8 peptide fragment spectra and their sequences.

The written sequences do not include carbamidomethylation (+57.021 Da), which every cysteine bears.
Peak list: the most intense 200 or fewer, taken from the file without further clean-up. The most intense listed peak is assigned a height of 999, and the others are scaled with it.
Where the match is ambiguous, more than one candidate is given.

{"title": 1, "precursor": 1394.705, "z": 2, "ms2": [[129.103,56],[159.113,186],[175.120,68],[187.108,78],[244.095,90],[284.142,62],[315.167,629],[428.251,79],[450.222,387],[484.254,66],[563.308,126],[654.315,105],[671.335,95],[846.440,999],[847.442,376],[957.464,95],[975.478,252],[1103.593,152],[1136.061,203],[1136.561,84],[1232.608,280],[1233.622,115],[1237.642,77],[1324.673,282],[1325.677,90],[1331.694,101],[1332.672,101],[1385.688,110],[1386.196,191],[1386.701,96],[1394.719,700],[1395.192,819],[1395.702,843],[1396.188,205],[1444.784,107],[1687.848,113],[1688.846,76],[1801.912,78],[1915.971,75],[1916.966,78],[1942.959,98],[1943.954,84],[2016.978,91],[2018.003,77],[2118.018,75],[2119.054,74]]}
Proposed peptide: SVQINETTDLNELVEKEPWLSSEK (0.99)
Theoretical neutral mass: 2787.3814 Da
Protein: ATP-citrate synthase alpha chain protein 1 (ACLA-1, Q9SGY2)
Residues: 31-54
Stretches of unproven order: S1-V2, N5-E6, D9-L10, N11-E12, P18-W19, S21-K24
Identified fragments:
846.440: y7
315.167: b3
450.222: y4
847.442: y7 13C
1232.608: y10
975.478: y8
1386.196: p-18^2 13C
159.113: a2
1103.593: y9
563.308: y5
1233.622: y10 13C
1687.848: y14
1385.688: p-18^2
1444.784: y12
654.315: b6-17
1331.694: y11
1942.959: b17
1386.701: p-18^2 13C2
957.464: y8-18
671.335: b6
2016.978: y17
244.095: int NE
1943.954: b17 13C
428.251: b4
1916.966: y16 13C
187.108: b2
1237.642: y21^2
1688.846: y14 13C
2118.018: y18
1915.971: y16
484.254: int PWLS
284.142: int PW
129.103: y1-18

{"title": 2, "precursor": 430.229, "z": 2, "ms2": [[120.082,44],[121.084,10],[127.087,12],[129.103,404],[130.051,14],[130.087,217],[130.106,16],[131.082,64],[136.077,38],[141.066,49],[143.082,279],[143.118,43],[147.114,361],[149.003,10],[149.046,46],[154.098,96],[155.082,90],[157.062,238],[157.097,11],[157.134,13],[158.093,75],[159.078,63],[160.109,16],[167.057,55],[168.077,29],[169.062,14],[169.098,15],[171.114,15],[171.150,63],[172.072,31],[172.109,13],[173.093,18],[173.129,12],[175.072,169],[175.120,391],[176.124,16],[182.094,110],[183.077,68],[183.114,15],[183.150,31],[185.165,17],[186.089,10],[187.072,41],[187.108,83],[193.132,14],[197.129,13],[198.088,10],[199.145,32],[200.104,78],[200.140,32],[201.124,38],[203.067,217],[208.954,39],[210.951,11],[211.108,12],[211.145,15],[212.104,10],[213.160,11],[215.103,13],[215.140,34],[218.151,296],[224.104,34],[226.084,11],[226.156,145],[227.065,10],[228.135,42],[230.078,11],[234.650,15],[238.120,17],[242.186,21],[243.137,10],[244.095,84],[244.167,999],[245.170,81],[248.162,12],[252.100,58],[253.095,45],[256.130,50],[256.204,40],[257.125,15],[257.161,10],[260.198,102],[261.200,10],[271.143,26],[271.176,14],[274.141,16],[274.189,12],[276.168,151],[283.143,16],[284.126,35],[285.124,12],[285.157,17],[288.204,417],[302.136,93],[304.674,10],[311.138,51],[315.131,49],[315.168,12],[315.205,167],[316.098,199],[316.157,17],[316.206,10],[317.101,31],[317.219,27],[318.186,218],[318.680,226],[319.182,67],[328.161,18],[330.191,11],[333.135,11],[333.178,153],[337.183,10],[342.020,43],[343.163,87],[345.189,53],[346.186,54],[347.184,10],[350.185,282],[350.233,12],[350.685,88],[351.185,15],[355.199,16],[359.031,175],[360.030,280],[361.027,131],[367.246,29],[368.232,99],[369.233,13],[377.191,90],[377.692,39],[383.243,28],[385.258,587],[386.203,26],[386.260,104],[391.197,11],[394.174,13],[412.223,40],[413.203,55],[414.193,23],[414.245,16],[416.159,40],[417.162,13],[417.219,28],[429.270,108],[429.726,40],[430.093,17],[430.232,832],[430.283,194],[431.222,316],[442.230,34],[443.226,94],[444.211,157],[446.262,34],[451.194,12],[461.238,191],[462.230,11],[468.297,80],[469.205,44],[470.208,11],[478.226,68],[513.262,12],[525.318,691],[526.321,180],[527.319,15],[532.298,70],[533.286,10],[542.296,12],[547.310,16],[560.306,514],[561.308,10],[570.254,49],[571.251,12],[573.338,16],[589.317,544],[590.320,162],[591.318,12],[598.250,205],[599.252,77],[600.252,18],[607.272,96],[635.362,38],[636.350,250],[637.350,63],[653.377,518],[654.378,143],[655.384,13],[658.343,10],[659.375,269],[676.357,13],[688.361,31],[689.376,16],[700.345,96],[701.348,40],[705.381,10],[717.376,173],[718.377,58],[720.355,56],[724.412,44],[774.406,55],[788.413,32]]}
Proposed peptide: AAQGM[Oxidation]PLR (0.99)
Theoretical neutral mass: 858.4382 Da
Stretches of unproven order: none
Identified fragments:
430.232: p^2
525.318: y5-64
385.258: y3
589.317: y5
653.377: y6-64
288.204: y2
175.120: y1
143.082: b2
526.321: y5-64 13C
717.376: y6
590.320: y5 13C
654.378: y6-64 13C
386.260: y3 13C
368.232: y3-17
700.345: y6-17
468.297: y4-64
158.093: y1-17
532.298: y4
718.377: y6 13C
311.138: b4-17
724.412: y7-64
701.348: y6-17 13C
788.413: y7
367.246: y3-18
271.143: b3
328.161: b4
176.124: y1 13C
257.125: int AQG
271.176: y2-17
369.233: y3-17 13C
655.384: y6-64 13C2
591.318: y5 13C2

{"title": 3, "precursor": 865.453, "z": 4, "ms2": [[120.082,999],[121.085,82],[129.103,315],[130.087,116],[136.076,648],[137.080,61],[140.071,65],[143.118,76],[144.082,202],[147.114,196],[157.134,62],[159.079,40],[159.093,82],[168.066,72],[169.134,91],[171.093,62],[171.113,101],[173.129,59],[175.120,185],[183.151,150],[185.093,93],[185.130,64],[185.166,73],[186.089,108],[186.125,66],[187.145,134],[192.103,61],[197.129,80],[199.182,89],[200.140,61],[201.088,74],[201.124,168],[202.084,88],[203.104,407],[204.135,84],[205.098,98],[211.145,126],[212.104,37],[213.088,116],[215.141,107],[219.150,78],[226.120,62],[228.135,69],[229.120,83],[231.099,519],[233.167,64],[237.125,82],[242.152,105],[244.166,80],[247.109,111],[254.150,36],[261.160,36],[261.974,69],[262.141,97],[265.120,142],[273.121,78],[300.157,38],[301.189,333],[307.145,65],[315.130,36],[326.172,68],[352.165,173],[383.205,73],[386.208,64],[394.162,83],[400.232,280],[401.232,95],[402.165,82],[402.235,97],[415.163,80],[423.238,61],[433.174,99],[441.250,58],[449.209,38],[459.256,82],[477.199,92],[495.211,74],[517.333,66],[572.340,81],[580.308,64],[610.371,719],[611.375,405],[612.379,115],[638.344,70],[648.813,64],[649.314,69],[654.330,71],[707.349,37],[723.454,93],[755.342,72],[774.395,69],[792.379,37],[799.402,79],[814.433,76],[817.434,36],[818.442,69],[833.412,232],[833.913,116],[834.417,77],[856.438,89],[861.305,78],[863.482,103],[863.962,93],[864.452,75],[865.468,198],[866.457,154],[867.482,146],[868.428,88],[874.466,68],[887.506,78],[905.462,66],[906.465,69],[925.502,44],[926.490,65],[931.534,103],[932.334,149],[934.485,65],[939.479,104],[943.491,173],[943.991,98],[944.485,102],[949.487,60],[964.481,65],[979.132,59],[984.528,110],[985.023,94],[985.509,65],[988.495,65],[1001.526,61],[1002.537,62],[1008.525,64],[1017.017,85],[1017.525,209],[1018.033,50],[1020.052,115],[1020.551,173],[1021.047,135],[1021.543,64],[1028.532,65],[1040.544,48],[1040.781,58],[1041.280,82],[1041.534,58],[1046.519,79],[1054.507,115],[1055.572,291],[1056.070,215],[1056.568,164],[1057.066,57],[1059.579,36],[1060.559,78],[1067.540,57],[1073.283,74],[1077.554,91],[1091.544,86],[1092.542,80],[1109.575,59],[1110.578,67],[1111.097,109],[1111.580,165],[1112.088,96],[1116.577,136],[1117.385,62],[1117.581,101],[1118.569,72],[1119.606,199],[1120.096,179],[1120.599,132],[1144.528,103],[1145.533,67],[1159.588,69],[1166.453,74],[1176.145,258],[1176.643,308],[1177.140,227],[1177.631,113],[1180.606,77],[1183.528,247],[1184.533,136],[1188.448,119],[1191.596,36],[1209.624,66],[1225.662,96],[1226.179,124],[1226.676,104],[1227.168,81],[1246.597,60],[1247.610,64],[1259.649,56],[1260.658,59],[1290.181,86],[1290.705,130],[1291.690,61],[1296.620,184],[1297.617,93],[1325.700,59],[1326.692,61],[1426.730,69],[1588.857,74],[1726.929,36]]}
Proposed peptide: TEYTLSNAEVLQAAELHAESELKEWVTAVVK (0.90)
Theoretical neutral mass: 3457.7617 Da
Stretches of unproven order: T1-E2, L5-N7, E15-L16, A18-K23, E24-V26, T27-A28
Identified fragments:
136.076: immonium Y
231.099: b2
203.104: a2
129.103: y1-18
1176.643: y21^2 13C
1055.572: y19^2
1176.145: y21^2
1177.140: y21^2 13C2
1056.070: y19^2 13C
1119.606: y20^2
147.114: y1
1020.551: y18^2 13C
1056.568: y19^2 13C2
1021.047: y18^2 13C2
130.087: y1-17
213.088: b2-18
1020.052: y18^2
984.528: y17^2
1111.097: y20-17^2
931.534: y8
863.482: y15^2
1225.662: y22^2
985.023: y17^2 13C
477.199: b4-18
1290.181: y23^2
394.162: b3
402.165: int SNAE
159.093: immonium W
273.121: int SNA
495.211: b4
1588.857: y14
1110.578: y20-18^2
517.333: y5
386.208: int LSNA
1021.543: y18^2 13C3
137.080: immonium Y 13C
1325.700: y24^2
173.129: y3^2
1057.066: y19^2 13C3
300.157: int AEV
315.130: int NAE
1191.596: b22-18^2

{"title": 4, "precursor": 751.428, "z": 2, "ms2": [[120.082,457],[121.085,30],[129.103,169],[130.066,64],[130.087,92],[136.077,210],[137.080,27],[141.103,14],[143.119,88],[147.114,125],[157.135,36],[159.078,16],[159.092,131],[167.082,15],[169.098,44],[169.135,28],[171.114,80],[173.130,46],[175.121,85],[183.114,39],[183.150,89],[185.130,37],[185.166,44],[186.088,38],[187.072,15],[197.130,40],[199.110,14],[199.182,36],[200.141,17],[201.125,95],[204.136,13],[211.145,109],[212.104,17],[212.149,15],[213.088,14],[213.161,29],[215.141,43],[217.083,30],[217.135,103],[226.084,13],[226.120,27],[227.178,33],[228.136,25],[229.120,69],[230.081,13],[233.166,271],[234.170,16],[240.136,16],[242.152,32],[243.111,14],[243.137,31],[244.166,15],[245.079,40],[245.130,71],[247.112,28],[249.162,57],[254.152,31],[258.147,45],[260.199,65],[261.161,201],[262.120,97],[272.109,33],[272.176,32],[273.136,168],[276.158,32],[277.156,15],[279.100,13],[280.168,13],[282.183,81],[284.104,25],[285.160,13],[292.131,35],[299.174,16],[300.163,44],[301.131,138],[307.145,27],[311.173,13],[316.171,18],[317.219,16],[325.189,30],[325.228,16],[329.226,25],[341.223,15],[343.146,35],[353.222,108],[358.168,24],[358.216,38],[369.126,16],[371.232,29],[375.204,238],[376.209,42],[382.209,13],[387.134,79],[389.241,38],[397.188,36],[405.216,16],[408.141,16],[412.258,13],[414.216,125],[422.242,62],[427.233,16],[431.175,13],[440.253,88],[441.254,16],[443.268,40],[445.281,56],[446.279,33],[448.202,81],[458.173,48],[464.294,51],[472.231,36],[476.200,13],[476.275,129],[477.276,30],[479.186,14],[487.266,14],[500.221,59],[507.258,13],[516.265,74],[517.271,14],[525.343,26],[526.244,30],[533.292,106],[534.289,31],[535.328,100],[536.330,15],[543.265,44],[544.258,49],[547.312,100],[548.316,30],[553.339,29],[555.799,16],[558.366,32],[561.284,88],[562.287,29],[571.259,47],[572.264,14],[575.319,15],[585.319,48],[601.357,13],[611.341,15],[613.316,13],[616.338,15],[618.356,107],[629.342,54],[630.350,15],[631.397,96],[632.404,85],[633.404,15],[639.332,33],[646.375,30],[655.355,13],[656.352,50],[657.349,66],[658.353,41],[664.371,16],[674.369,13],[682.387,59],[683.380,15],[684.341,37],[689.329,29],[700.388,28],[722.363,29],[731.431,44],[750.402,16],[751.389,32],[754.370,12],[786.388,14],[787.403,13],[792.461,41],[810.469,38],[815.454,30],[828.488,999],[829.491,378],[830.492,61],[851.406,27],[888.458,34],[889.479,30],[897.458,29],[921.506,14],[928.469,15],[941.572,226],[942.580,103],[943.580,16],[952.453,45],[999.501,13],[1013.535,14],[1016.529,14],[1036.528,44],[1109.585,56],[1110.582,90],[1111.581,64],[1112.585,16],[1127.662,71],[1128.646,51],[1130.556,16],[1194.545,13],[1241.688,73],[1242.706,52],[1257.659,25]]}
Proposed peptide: LFNWLPLAASIEK (0.99)
Theoretical neutral mass: 1500.8341 Da
Stretches of unproven order: L1-F2
Identified fragments:
828.488: y8
120.082: immonium F
829.491: y8 13C
233.166: a2
375.204: b3
941.572: y9
261.161: b2
129.103: y1-18
273.136: int NW-28
301.131: int NW
159.092: immonium W
476.275: y4
147.114: y1
414.216: int NWL
211.145: int LP
353.222: int PLAA
618.356: y6
533.292: a4
942.580: y9 13C
547.312: y5
262.120: int FN
201.125: int SI
130.087: y1-17
183.150: int LP-28
561.284: b4
440.253: int PLAAS
448.202: int FNW
282.183: int PLA
1241.688: y11
1127.662: y10
657.349: b5-17
830.492: y8 13C2
656.352: b5-18
544.258: b4-17
173.130: int SI-28
258.147: y2-18
731.431: y7
215.141: int IE-28
376.209: b3 13C
658.353: b5-17 13C
183.114: int SI-18
810.469: y8-18
389.241: y3
185.130: int LA
157.135: int LA-28
276.158: y2
243.137: int IE
121.085: immonium F 13C
548.316: y5 13C
477.276: y4 13C
646.375: a5
553.339: int PLAASI
371.232: y3-18
562.287: b4 13C
441.254: int PLAAS 13C
943.580: y9 13C2
159.078: int AS
234.170: a2 13C
212.149: int LP 13C
674.369: b5

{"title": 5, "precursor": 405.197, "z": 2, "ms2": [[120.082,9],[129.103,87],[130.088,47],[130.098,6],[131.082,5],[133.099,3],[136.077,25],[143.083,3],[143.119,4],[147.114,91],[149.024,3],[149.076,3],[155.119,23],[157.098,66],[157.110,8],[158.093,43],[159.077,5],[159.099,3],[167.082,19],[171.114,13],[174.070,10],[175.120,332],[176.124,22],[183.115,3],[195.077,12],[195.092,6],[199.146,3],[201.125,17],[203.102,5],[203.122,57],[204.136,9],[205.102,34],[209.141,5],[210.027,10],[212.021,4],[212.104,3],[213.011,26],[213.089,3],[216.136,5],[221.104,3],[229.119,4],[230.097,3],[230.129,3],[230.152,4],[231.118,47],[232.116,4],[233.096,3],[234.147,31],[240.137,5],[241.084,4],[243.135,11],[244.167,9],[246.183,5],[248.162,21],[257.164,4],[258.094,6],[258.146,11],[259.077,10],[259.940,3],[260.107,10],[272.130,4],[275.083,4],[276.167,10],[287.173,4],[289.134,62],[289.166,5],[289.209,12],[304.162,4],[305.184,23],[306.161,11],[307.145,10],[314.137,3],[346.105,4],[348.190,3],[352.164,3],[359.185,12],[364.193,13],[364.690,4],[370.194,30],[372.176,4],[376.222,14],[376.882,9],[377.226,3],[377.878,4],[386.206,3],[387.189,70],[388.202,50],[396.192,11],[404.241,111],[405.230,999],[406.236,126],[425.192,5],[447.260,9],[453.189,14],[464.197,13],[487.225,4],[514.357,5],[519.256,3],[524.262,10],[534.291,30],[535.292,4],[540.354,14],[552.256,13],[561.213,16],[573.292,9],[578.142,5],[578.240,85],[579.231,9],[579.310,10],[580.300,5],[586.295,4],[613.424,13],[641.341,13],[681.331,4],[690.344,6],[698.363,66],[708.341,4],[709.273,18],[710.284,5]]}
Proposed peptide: QM[Oxidation]SAAGTK (0.90)
Theoretical neutral mass: 808.3749 Da
Stretches of unproven order: none
Identified fragments:
147.114: y1
129.103: y1-18
130.088: y1-17
534.291: y6
305.184: y3
248.162: y2
376.222: y4
396.192: p-18^2
259.077: b2-17
447.260: y5
258.094: b2-18
681.331: y7
230.152: y2-18
535.292: y6 13C
287.173: y3-18
212.104: b2-64
377.226: y4 13C

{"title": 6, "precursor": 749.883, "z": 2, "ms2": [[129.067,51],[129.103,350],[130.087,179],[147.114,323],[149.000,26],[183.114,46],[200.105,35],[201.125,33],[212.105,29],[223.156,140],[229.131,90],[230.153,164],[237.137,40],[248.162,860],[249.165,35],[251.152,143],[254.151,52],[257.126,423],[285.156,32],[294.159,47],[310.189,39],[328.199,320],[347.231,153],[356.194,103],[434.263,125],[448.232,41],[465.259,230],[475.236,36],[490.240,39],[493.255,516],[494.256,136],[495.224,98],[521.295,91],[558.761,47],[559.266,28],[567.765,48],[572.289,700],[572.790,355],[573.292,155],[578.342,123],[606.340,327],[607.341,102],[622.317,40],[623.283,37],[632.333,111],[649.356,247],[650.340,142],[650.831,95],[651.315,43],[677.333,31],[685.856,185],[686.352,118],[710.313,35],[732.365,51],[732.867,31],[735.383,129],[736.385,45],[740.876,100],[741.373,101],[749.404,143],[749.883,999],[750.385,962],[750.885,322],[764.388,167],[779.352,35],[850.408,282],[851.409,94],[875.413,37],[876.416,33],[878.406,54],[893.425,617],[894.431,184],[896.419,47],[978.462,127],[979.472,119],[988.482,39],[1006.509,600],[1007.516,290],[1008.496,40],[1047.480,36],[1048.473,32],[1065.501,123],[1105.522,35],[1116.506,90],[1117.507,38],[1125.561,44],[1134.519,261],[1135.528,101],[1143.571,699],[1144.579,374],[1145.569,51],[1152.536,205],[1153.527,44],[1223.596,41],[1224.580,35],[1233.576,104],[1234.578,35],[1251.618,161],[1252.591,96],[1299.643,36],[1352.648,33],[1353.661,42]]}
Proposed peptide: GAAGVHIEDQSSVTK (0.99)
Theoretical neutral mass: 1497.7423 Da
Stretches of unproven order: G1-A2
Identified fragments:
749.883: p^2
750.385: p^2 13C
248.162: y2
572.289: y10^2
1143.571: y10
893.425: y8
1006.509: y9
493.255: b6
257.126: b4
1144.579: y10 13C
572.790: y10^2 13C
129.103: y1-18
606.340: b7
147.114: y1
750.885: p^2 13C2
328.199: a5
1007.516: y9 13C
850.408: b9
1134.519: b12-18
649.356: y6
465.259: a6
1152.536: b12
685.856: y13^2
894.431: y8 13C
130.087: y1-17
764.388: y7
230.153: y2-18
1251.618: b13
573.292: y10^2 13C2
347.231: y3
251.152: int HI
650.340: y12^2
223.156: int HI-28
494.256: b6 13C
735.383: b8
978.462: b10
434.263: y4
1065.501: b11
578.342: a7
979.472: b10 13C
686.352: y13^2 13C
632.333: y6-17
356.194: b5
607.341: b7 13C
741.373: p-17^2
1135.528: b12-18 13C
740.876: p-18^2
495.224: int HIED
851.409: b9 13C
521.295: y5
229.131: a4
129.067: b2
567.765: b12-18^2
294.159: int GVH
183.114: int VT-18
736.385: b8 13C
1125.561: y10-18
1353.661: y13-17
237.137: int VH
875.413: y8-18
1047.480: b11-18
200.105: b3
249.165: y2 13C
1352.648: b14
876.416: y8-18 13C
201.125: int VT
677.333: y13-17^2

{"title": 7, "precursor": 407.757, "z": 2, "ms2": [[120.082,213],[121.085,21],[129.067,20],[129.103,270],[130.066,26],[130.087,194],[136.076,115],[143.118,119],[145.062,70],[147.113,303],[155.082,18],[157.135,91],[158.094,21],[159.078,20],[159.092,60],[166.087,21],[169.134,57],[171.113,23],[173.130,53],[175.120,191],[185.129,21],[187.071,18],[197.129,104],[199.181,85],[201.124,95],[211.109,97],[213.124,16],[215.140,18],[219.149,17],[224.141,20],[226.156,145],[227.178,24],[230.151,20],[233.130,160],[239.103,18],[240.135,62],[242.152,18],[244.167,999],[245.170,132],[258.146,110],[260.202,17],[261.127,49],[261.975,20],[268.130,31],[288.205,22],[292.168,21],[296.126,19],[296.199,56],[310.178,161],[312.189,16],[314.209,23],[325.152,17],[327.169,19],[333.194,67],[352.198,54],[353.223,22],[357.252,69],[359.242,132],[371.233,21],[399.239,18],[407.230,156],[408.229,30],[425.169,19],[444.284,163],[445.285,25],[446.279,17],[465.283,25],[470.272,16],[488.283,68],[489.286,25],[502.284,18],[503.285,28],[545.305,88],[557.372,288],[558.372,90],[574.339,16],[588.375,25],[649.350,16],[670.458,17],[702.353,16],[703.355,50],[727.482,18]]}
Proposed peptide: SGIISIPK (0.99)
Theoretical neutral mass: 813.4960 Da
Stretches of unproven order: none
Identified fragments:
244.167: y2
147.113: y1
557.372: y5
129.103: y1-18
130.087: y1-17
444.284: y4
226.156: y2-18
245.170: y2 13C
143.118: int GI-28
258.146: b3
201.124: int IS
558.372: y5 13C
199.181: int II-28
145.062: b2
357.252: y3
240.135: b3-18
296.199: int IIS-18
173.130: int IS-28
445.285: y4 13C
227.178: int II
171.113: int GI
314.209: int IIS
353.223: b4-18
371.233: b4
230.151: a3
727.482: y7
399.239: p-17^2
670.458: y6

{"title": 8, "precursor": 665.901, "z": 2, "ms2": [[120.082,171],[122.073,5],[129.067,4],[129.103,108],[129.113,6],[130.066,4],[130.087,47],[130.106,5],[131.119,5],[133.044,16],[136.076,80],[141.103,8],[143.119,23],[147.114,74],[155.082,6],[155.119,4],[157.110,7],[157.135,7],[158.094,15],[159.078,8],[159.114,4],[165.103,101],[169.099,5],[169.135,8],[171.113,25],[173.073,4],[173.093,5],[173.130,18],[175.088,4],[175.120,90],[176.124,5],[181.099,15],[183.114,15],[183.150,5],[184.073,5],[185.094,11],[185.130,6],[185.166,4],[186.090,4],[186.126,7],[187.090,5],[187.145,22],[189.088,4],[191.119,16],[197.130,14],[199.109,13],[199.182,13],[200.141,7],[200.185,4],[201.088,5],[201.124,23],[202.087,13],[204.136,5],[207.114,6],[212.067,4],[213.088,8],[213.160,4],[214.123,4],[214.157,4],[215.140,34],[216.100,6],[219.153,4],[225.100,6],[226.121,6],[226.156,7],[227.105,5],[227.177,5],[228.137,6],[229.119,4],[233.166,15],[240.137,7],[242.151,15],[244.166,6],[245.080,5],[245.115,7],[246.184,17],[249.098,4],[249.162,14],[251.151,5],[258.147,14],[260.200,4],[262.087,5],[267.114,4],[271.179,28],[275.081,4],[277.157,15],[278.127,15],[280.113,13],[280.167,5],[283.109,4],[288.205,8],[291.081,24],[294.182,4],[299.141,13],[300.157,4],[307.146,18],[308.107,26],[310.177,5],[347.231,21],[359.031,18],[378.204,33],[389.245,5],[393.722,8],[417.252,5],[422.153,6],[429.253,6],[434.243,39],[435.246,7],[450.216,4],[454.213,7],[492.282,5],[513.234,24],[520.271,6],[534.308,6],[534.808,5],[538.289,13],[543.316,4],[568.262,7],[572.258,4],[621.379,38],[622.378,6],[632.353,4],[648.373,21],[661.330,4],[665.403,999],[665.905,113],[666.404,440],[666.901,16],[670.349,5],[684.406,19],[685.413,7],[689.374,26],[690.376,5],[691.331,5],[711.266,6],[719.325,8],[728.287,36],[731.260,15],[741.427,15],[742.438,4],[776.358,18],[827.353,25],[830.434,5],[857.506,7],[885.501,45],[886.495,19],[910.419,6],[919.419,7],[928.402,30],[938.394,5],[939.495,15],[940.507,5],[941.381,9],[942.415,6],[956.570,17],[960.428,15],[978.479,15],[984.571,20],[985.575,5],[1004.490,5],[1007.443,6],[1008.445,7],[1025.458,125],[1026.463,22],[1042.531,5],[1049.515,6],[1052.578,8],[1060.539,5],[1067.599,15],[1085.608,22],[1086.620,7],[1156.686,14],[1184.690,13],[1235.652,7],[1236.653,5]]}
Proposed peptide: RQIFSGPVVTVK (0.98)
Theoretical neutral mass: 1329.7769 Da
Stretches of unproven order: R1-S5
Identified fragments:
120.082: immonium F
665.905: p^2
129.103: y1-18
147.114: y1
130.087: y1-17
885.501: b8
434.243: b8-18^2
689.374: b6
1085.608: b10
347.231: y3
984.571: b9
246.184: y2
956.570: a9
1067.599: b10-18
1156.686: y11-18
1184.690: b11
393.722: b7^2
1086.620: b10 13C
857.506: a8
129.113: a1
534.308: b10-18^2
534.808: b10-18^2 13C
985.575: b9 13C
690.376: b6 13C
632.353: b5
543.316: b10^2

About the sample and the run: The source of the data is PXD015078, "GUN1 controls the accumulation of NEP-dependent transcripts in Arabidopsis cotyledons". Material from Arabidopsis thaliana was analysed. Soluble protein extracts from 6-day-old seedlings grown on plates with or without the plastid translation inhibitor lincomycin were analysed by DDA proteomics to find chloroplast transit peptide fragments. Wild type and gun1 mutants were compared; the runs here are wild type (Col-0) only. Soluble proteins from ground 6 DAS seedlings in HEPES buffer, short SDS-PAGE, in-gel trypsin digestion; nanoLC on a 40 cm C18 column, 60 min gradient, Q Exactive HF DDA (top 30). Proteins were proteolysed with trypsin.